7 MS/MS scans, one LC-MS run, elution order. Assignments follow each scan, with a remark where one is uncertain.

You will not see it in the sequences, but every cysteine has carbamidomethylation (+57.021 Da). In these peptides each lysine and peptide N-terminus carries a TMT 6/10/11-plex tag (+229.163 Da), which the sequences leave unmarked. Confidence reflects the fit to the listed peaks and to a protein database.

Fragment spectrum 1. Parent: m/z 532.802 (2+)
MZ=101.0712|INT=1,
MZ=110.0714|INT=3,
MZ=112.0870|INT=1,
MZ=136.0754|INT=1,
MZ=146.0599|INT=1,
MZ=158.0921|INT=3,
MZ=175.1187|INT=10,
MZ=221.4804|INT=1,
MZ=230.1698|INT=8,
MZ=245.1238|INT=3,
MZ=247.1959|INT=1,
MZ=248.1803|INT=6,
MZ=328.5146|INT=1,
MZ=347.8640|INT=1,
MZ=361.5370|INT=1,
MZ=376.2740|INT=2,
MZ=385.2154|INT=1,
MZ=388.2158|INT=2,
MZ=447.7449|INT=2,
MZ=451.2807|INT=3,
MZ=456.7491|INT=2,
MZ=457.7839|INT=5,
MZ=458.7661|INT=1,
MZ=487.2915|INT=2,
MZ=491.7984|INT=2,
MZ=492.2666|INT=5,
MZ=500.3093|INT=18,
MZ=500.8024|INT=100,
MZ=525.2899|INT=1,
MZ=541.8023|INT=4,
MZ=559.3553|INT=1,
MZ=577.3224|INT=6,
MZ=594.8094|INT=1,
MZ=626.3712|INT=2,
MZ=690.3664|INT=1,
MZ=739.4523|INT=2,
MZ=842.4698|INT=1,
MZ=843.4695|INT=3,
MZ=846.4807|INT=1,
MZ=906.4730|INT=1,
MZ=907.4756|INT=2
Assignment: M(+15.99)EAILSR (90%)
Elemental formula: C42[13C]4H82N11[15N]O14S
Explained intensity: 61%
Order not fixed by the main ion series: M1-E2, A3-I4, L5-S6
Fragment matches: {"112.09": "Imm-R-NH3", "158.09": "y(1)-NH3+", "175.12": "y(1)+", "230.17": "tag ion", "245.12": "y(2)-NH3+", "500.80": "parent-CH4SO++", "559.36": "y(5)+", "626.37": "b(4)-CH4SO+", "690.37": "b(4)+", "739.45": "b(5)-CH4SO+"}

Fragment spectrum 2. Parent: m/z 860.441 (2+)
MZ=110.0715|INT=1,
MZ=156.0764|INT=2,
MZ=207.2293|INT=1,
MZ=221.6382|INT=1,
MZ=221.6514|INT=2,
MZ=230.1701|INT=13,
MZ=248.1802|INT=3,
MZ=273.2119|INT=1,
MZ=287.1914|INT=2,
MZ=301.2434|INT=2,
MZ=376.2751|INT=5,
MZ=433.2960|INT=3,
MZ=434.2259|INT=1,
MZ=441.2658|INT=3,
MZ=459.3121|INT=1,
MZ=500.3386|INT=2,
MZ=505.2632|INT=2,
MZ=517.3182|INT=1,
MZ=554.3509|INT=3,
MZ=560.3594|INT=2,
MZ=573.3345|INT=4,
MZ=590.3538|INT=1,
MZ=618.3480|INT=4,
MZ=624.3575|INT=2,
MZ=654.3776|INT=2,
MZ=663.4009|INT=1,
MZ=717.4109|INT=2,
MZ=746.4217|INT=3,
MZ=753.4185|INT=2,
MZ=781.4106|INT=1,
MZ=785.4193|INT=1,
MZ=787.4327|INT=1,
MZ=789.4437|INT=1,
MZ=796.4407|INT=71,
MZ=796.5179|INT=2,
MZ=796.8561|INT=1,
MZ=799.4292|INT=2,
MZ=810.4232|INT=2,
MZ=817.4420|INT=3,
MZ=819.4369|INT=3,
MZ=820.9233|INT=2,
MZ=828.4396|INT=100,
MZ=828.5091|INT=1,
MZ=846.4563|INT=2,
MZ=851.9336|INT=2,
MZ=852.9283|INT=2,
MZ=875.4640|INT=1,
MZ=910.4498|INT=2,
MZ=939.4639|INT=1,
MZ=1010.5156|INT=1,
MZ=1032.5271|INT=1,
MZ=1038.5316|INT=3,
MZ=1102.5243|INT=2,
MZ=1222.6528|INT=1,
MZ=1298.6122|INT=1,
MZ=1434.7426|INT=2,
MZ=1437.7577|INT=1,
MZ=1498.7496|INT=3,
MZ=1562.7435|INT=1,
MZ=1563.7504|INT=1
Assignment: GM(+15.99)AIYEGETM(+15.99)K (90%)
Elemental formula: C68[13C]8H124N14[15N]2O24S2
Explained intensity: 55%
Order not fixed by the main ion series: G7-E8, T9-M10
Fragment matches: {"230.17": "tag ion", "287.19": "b(1)+", "376.28": "y(1)+", "434.23": "b(2)+", "441.27": "b(3)-CH4SO+", "459.31": "y(2)-CH4SO+", "505.26": "b(3)+", "554.35": "b(4)-CH4SO+", "560.36": "y(3)-CH4SO+", "590.35": "a(4)+", "618.35": "b(4)+", "624.36": "y(3)+", "717.41": "b(5)-CH4SO+", "746.42": "y(5)-CH4SO+", "753.42": "a(5)+", "781.41": "b(5)+", "810.42": "y(5)+", "828.44": "parent-CH4SO++", "846.46": "b(6)-CH4SO+", "875.46": "y(6)-CH4SO+", "910.45": "b(6)+", "939.46": "y(6)+", "1038.53": "y(7)-CH4SO+", "1102.52": "y(7)+", "1222.65": "y(9)-CH4SO+"}

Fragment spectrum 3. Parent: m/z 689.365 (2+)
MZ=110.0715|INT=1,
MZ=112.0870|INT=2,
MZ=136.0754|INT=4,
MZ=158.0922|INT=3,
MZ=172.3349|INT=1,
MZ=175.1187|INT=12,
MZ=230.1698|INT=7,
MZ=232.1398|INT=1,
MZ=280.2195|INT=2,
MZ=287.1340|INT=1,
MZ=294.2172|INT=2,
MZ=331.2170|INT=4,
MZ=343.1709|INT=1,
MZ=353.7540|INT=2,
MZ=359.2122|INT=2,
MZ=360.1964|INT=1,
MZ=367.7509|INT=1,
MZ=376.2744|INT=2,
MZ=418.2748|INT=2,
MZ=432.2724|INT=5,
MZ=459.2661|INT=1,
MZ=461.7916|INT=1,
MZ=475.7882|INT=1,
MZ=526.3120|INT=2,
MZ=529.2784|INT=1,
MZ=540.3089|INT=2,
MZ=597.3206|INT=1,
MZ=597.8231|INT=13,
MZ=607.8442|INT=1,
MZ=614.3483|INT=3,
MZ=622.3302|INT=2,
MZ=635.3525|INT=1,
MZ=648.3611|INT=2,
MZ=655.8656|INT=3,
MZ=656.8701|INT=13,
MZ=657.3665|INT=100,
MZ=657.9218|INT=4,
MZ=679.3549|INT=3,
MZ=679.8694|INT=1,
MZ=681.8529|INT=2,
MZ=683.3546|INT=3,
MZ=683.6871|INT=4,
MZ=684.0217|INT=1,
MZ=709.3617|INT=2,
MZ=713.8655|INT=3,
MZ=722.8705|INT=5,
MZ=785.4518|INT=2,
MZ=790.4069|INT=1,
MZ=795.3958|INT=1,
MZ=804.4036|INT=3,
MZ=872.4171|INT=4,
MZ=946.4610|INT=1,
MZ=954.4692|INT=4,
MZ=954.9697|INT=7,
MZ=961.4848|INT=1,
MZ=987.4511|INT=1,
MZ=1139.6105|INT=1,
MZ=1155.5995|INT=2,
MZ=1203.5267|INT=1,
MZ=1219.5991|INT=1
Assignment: EM(+15.99)SPGTLLER (90%)
Elemental formula: C55[13C]4H101N14[15N]O20S
Explained intensity: 55%
Order not fixed by the main ion series: M2-S3, P4-L7, L8-E9
Fragment matches: {"112.09": "Imm-R-NH3", "158.09": "y(1)-NH3+", "175.12": "y(1)+", "230.17": "tag ion", "287.13": "y(2)-NH3+", "331.22": "a(1)+", "359.21": "b(1)+", "529.28": "b(3)-CH4SO+", "614.35": "y(5)-NH3+", "657.37": "parent-CH4SO++", "683.35": "b(5)-CH4SO+", "785.45": "y(7)+", "961.48": "b(7)+", "1139.61": "b(9)-CH4SO+"}
Probable co-eluting peptide: KFESEDYSYVQGR (3+, m/z 689.36): y(2)+ 232.14, y(3)+ 360.20, y(4)+ 459.27, y(5)+ 622.33, y(6)+ 709.36, y(8)+ 987.45, y(10)+ 1203.53

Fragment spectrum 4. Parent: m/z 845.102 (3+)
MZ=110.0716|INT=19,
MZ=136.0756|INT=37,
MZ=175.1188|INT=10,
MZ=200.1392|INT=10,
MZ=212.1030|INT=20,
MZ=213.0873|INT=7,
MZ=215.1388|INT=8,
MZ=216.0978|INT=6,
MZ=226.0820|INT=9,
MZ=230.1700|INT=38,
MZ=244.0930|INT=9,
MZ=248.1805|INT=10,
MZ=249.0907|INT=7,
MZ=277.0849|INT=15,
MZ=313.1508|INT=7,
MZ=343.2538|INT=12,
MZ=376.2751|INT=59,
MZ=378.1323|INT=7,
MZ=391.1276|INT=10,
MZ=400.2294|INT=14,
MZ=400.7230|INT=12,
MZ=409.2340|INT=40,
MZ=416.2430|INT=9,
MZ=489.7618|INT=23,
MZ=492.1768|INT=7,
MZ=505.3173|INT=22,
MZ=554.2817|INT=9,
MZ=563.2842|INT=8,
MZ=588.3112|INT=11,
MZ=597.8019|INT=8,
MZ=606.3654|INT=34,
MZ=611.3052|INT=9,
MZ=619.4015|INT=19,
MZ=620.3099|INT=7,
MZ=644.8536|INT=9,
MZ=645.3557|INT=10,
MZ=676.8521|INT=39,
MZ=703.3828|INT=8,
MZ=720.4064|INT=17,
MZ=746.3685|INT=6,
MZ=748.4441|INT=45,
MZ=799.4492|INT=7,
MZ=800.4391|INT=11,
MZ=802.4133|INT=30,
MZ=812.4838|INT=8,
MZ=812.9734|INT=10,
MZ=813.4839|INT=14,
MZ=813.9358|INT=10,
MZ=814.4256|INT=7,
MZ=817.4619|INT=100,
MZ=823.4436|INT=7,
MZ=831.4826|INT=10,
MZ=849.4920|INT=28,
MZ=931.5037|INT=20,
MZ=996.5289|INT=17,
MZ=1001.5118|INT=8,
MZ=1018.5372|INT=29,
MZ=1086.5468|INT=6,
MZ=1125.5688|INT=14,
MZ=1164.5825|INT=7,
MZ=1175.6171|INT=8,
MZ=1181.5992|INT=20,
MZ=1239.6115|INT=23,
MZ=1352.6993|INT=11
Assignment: LYLETM(+15.99)ENIYSNPNTEK (99%)
Elemental formula: C106[13C]8H179N23[15N]2O37S
Explained intensity: 72%
Order not fixed by the main ion series: Y2-L3
Fragment matches: {"136.08": "Imm-Y", "212.10": "int. NP", "216.10": "int. NT", "226.08": "int. EN-H2O", "230.17": "tag ion", "244.09": "int. EN", "249.09": "int. TM(+15.99)", "277.08": "int. M(+15.99)E", "313.15": "int. PNT", "343.25": "b(1)+", "376.28": "y(1)+", "378.13": "int. ETM(+15.99)", "391.13": "int. M(+15.99)EN", "400.23": "y(5)-H2O++", "400.72": "y(5)-NH3++", "409.23": "y(5)++", "492.18": "int. TM(+15.99)EN", "505.32": "y(2)+", "606.37": "y(3)+", "619.40": "b(3)+", "703.38": "y(4)-NH3+", "720.41": "y(4)+", "748.44": "b(4)+", "799.45": "y(5)-H2O+", "800.44": "y(5)-NH3+", "817.46": "y(5)+", "831.48": "b(5)-H2O+", "849.49": "b(5)+", "931.50": "y(6)+", "996.53": "b(6)+", "1001.51": "y(7)-NH3+", "1018.54": "y(7)+", "1125.57": "b(7)+", "1164.58": "y(8)-NH3+", "1175.62": "b(8)-CH4SO+", "1181.60": "y(8)+", "1239.61": "b(8)+", "1352.70": "b(9)+"}

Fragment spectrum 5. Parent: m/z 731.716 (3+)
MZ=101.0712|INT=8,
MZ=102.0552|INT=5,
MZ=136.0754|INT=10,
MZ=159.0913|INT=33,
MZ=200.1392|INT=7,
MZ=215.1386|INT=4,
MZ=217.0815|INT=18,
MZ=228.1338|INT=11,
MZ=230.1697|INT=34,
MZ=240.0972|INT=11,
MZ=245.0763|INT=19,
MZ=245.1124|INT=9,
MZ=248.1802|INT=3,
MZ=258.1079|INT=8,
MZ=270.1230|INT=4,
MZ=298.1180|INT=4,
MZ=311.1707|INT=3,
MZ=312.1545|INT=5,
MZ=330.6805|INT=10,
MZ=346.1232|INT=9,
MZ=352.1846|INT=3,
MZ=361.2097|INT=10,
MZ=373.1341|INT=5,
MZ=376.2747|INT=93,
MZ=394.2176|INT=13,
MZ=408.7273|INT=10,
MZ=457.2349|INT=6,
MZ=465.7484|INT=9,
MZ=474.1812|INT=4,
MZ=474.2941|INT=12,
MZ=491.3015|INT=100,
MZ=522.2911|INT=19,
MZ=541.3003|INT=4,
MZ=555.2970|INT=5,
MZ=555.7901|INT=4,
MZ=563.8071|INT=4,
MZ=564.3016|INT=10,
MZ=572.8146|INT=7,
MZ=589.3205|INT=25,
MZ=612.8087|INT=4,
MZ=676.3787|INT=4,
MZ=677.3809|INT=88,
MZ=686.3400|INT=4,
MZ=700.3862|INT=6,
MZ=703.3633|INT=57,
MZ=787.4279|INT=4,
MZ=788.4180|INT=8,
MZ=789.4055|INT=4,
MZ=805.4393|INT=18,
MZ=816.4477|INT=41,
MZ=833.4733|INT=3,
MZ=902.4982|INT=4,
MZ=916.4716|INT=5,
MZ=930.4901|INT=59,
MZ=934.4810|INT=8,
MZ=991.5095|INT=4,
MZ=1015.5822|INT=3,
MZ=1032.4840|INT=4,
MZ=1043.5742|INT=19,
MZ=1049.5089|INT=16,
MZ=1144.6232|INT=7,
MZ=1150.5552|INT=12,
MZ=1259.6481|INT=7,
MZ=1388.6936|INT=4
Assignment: MLDNLNLTDEQWDK (99%)
Elemental formula: C90[13C]8H155N21[15N]2O31S
Explained intensity: 85%
Order not fixed by the main ion series: none
Fragment matches: {"101.07": "Imm-Q", "102.06": "Imm-E", "159.09": "Imm-W", "200.14": "int. NL-CO", "215.14": "int. LT", "217.08": "int. TD", "228.13": "int. NL", "230.17": "tag ion", "240.10": "int. EQ-H2O", "245.08": "int. DE", "258.11": "int. EQ", "330.68": "y(3)-NH3++", "346.12": "int. TDE", "361.21": "b(1)+", "373.13": "int. DEQ", "376.27": "y(1)+", "394.22": "y(4)-H2O++", "474.18": "int. TDEQ", "474.29": "b(2)+", "491.30": "y(2)+", "589.32": "b(3)+", "677.38": "y(3)+", "686.34": "b(4)-NH3+", "703.36": "b(4)+", "787.43": "y(4)-H2O+", "788.42": "y(4)-NH3+", "805.44": "y(4)+", "816.45": "b(5)+", "902.50": "a(6)+", "916.47": "y(5)-H2O+", "930.49": "b(6)+", "934.48": "y(5)+", "1015.58": "a(7)+", "1032.48": "y(6)-NH3+", "1043.57": "b(7)+", "1049.51": "y(6)+", "1144.62": "b(8)+", "1150.56": "y(7)+", "1259.65": "b(9)+", "1388.69": "b(10)+"}

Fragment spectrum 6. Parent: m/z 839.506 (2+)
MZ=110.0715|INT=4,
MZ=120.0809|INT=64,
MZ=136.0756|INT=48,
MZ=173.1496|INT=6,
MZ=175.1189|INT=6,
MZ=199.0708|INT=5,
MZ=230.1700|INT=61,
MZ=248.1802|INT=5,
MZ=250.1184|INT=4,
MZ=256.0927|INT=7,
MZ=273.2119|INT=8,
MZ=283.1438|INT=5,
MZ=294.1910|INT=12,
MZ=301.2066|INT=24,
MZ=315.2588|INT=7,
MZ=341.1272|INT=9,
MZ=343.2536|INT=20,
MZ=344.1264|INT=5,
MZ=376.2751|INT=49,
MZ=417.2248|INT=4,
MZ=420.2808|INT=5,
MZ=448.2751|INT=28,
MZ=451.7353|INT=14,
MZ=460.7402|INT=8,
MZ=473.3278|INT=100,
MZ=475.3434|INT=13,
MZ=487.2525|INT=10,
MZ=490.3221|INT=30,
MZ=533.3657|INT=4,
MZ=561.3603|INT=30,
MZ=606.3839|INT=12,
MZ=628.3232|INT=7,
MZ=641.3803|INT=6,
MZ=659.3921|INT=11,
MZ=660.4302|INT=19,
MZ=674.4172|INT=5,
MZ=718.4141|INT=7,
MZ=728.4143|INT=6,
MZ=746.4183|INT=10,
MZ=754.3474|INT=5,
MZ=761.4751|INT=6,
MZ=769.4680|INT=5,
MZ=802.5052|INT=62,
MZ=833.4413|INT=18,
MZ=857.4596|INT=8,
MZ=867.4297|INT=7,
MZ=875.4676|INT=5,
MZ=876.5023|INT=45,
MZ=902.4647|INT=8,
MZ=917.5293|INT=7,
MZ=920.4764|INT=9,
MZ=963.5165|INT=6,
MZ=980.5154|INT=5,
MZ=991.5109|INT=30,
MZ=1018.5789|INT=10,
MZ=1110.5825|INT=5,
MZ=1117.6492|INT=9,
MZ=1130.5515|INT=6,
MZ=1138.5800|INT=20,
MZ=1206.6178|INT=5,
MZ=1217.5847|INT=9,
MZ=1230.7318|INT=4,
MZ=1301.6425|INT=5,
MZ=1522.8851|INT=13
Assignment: IYGAQGLAWIK (45%)
Fragment matches: {"136.08": "Imm-Y", "230.17": "tag ion", "315.26": "a(1)+", "343.25": "b(1)+", "376.28": "y(1)+"}

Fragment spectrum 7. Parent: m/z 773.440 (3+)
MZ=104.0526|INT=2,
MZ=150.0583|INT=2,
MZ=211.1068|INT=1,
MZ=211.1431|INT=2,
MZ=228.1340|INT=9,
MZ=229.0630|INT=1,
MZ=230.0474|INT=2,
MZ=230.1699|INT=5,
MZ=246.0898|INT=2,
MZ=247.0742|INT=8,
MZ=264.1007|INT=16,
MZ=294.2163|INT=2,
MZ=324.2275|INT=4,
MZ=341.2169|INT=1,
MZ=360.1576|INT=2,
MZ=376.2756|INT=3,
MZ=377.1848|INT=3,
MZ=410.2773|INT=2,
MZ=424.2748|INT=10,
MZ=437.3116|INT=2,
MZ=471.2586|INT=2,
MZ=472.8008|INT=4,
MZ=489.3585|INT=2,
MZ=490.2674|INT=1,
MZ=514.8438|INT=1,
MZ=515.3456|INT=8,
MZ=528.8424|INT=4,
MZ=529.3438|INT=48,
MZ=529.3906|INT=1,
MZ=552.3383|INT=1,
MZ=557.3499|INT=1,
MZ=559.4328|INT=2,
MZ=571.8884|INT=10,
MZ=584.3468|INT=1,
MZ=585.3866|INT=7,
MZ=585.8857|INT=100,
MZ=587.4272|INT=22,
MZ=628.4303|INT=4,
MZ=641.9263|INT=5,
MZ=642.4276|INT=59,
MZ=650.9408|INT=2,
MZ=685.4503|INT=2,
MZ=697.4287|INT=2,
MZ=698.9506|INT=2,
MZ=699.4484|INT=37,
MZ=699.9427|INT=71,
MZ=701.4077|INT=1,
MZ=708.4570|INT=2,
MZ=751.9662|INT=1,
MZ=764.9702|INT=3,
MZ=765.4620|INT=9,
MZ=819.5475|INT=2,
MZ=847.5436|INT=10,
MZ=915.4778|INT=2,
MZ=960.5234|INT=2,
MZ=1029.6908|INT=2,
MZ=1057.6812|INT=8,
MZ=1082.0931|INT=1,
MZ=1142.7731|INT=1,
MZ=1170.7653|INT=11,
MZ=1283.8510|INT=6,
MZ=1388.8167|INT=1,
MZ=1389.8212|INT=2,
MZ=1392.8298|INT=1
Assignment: LVDTLDRGEELPFDLK (60%)
Fragment matches: {"230.17": "tag ion", "376.28": "y(1)+", "489.36": "y(2)+", "557.35": "b(3)+", "915.48": "b(14)++"}

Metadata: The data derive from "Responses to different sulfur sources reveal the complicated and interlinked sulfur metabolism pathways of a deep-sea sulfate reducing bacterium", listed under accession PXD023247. The sample was taken from Oceanidesulfovibrio marinus. The proteins had been digested by trypsin. Note that the data were acquired on Q Exactive Plus with HCD fragmentation.